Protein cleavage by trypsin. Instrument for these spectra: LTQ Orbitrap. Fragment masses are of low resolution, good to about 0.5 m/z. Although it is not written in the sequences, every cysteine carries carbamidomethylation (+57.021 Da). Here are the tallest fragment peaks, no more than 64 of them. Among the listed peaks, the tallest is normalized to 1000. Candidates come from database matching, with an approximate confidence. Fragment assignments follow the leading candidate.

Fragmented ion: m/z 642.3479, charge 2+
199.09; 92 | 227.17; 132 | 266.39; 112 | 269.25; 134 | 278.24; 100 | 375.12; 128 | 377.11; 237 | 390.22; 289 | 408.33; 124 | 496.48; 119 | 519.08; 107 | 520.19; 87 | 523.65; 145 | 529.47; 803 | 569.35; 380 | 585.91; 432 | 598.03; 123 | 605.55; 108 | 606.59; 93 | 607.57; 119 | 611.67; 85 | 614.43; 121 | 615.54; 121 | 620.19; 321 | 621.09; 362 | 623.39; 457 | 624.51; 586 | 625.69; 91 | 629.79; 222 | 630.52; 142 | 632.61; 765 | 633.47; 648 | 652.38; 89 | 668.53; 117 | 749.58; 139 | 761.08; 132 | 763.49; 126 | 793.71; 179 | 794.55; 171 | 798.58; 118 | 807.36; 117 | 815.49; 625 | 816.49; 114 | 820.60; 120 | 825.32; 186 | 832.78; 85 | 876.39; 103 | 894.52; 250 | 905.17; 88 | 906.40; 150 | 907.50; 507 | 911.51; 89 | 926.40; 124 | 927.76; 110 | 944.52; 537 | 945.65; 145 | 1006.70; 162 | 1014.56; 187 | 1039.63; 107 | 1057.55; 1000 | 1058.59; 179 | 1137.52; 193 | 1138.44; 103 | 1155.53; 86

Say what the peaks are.
y3 (390.22) | y5 (652.38) | y6 (815.49) | y6++ (408.33) | y7 (944.52) | y8 (1057.55) | y8++ (529.47) | y9++ (585.91) | b2 (227.17) | b7 (894.52) | b9 (1137.52) | b9++ (569.35) | b5-H2O (614.43) | y6 M+1 (816.49) | y7 M+1 (945.65) | y8 M+1 (1058.59) | b9 M+1 (1138.44)

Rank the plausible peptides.
1) ILLEYFDKDK 99%

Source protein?
AP-3 complex subunit mu (APM3, P38153), residues 99 to 108.

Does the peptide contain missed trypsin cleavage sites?
1 altogether: after K8.